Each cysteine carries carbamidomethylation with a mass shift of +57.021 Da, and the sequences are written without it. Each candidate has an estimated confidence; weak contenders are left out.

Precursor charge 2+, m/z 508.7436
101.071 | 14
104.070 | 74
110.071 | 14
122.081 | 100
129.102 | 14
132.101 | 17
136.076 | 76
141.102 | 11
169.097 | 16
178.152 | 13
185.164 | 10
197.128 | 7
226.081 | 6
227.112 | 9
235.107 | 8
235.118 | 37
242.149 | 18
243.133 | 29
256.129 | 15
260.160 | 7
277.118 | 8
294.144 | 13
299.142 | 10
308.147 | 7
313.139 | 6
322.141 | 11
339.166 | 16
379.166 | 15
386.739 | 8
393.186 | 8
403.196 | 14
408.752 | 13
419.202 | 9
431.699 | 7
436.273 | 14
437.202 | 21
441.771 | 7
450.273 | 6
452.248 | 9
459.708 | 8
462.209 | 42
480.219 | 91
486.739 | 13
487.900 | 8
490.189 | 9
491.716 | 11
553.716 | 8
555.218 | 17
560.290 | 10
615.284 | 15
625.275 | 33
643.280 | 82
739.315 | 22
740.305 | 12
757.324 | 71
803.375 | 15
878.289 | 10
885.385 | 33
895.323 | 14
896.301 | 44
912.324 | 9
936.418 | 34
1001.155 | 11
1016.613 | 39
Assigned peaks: y1 +L at 132.101, y2 +Q at 260.160, b2 +HP at 235.118, b4 +SA at 393.186, b5 +S at 480.219, b6 +Y at 643.280, b6++ at 322.141, b7 +N at 757.324, b7++ at 379.166, b8 +Q at 885.385, y2-H2O at 242.149, y2-NH3 at 243.133, b5-H2O at 462.209, b6-H2O at 625.275, b6-H2O++ at 313.139, b7-H2O at 739.315, b7-NH3 at 740.305, a6 at 615.284, int. PSA at 256.129, imm(Q) at 101.071, imm(H) at 110.071, imm(Y) at 136.076
Sequence: HPSASYNQL
Estimated confidence: confident
PTMs: none
Calculated mass: 1015.4723 Da
Precursor mass error: +0.3 ppm
Matched intensity: 49%
Backbone bonds with an ion: 6 of 8
Source protein: Probable JmjC domain-containing histone demethylation protein 2C (JMJD1C, Q15652)
Protein's organism: Homo sapiens
Residues the ladder does not order: H1-P2, S3-A4

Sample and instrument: Origin (species): Homo sapiens. Data were acquired on peptides that had not been treated with a protease. Which instrument? Orbitrap Fusion Lumos.